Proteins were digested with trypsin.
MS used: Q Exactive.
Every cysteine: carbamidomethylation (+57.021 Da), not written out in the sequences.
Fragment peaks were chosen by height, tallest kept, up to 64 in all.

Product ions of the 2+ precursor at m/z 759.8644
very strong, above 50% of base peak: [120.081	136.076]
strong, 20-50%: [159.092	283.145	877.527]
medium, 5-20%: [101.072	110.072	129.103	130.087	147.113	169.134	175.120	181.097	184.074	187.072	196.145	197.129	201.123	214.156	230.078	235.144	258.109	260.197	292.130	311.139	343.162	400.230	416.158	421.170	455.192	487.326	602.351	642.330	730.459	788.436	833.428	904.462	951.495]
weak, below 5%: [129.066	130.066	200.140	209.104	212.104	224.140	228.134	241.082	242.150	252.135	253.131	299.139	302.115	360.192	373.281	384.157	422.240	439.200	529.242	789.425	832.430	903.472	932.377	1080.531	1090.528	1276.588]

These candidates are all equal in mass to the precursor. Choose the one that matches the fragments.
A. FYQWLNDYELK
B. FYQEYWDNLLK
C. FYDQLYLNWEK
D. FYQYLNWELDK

B, FYQEYWDNLLK.

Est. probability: 99%
Peak identities: [(101.072, "imm. Q"), (120.081, "imm. F"), (129.103, "y1-H2O+"), (130.087, "y1-NH3+"), (136.076, "imm. Y"), (147.113, "y1+"), (159.092, "imm. W"), (200.140, "int(NL-CO)"), (228.134, "int(NL)"), (230.078, "int(DN)"), (258.109, "int(QE)"), (260.197, "y2+"), (283.145, "a2+"), (292.130, "int(YQ)"), (302.115, "int(WD)"), (311.139, "b2+"), (343.162, "int(DNL)"), (373.281, "y3+"), (416.158, "int(WDN)"), (421.170, "int(YQE)"), (439.200, "b3+"), (487.326, "y4+"), (529.242, "int(WDNL)"), (602.351, "y5+"), (788.436, "y6+"), (951.495, "y7+"), (1080.531, "y8+")]